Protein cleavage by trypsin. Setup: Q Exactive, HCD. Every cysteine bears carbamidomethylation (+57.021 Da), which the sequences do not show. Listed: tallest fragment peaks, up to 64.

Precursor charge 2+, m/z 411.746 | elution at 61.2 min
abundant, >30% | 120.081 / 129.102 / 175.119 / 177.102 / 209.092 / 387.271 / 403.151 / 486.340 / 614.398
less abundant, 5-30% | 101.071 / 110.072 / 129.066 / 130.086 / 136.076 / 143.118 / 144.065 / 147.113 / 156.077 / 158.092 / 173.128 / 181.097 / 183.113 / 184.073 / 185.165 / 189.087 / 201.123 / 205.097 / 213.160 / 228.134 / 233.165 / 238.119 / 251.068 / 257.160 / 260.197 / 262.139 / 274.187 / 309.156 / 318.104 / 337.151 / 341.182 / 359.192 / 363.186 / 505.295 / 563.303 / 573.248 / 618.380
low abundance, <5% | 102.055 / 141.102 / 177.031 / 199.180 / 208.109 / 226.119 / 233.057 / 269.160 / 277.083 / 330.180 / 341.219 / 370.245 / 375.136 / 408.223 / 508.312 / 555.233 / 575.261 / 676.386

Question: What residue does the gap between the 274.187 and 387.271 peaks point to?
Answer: For a gap of 113.084, the match is leucine or isoleucine (L/I), with residue mass 113.084.

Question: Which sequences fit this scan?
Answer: (pyro)-QPGAVLVR
Conf.: 0.99
Other possibilities: none

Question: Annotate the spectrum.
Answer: 101.071: immonium Q | 158.092: y1-NH3 | 175.119: y1 | 181.097: a2 | 209.092: b2 | 226.119: internal PGA | 228.134: internal GAV | 238.119: a3 | 257.160: y2-NH3 | 274.187: y2 | 309.156: a4 | 337.151: b4 | 341.219: internal GAVL | 370.245: y3-NH3 | 387.271: y3 | 486.340: y4 | 614.398: y6

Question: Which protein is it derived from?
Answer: Lipoxygenase (D9Q98_005627, A0A9D4TMF6), residues 109 to 116; it is shared, with other genes numbering 1.

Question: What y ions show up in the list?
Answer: y1, y2, y3, y4 and y6.

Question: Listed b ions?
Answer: b2 and b4.

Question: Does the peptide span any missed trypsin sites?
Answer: Count: 0.